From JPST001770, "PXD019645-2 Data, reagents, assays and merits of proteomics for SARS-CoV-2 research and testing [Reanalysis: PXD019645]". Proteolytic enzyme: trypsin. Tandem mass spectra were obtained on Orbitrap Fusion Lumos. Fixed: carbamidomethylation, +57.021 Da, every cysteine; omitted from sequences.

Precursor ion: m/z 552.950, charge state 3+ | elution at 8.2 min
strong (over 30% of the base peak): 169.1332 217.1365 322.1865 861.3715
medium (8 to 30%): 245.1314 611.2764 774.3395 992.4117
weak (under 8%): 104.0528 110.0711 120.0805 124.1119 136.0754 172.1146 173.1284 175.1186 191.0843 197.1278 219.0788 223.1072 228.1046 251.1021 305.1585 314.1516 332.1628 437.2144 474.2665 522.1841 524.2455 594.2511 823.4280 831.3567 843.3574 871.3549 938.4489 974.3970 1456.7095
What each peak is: 175.1186 -> y1 +R; 823.4280 -> y7; 938.4489 -> y8 +D; 1456.7095 -> y13; 173.1284 -> a2; 110.0711 -> immonium H; 136.0754 -> immonium Y
Best match: SIPNGLHDPSSTYIR
Assignment confidence: fairly confident, 90%
Mods: none | Calculated mass: 1655.8267 Da | Explained intensity: 6% | Bonds covered: 4 of 14 | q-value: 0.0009 | Neutral mass: 1655.828 Da
Probably co-isolated: IMSYSSDFR, charge 2, m/z 553.25; its peaks: 245.1314 -> b2; 322.1865 -> y2; 332.1628 -> b3; 437.2144 -> y3; 524.2455 -> y4; 611.2764 -> y5; 774.3395 -> y6; 861.3715 -> y7; 992.4117 -> y8